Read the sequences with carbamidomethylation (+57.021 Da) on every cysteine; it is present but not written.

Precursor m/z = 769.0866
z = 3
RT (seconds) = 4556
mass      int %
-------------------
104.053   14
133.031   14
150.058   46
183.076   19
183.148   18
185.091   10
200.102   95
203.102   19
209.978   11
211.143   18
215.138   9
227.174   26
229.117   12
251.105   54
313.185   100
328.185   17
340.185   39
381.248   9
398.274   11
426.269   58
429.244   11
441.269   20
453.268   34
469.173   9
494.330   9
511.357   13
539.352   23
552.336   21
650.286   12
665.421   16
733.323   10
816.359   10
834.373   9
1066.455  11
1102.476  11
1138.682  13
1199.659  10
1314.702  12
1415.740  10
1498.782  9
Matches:
  AQLLLPLEIVLPHQDTATTTM	90%
PTMs: none; Theoretical neutral mass: 2304.2399 Da; Precursor mass error: -0.8 ppm; Intensity explained: 75%; Backbone bonds with an ion: 7 of 20; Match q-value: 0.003; Protein match: Uncharacterized protein LOC116293198 (LOC116293198, A0A6P8HV39); Location: 115-135; Termini: one end was not made by the enzyme
Peaks accounted for: b3 313.19, b2 200.10, b4 426.27, y2 251.11, y1 150.06, int PLE 340.19, int LPLE 453.27, int LL 227.17, b5 539.35, int PLEIV 552.34, b2-NH3 183.08, int TT 203.10, int LP 211.14, int LP-CO 183.15, int PLEIVL 665.42, Imm-M 104.05, a5 511.36, int PHQDTA 650.29, y10 1102.48, a4 398.27, int TT-H2O 185.09

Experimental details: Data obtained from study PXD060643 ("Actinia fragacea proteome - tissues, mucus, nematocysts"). The biological material was derived from Actinia fragacea. Experimental condition: extract: SDT buffer protein extract, trypsin digest. Enzymatic digestion was performed using trypsin. Run on Q Exactive HF, fragmented with HCD.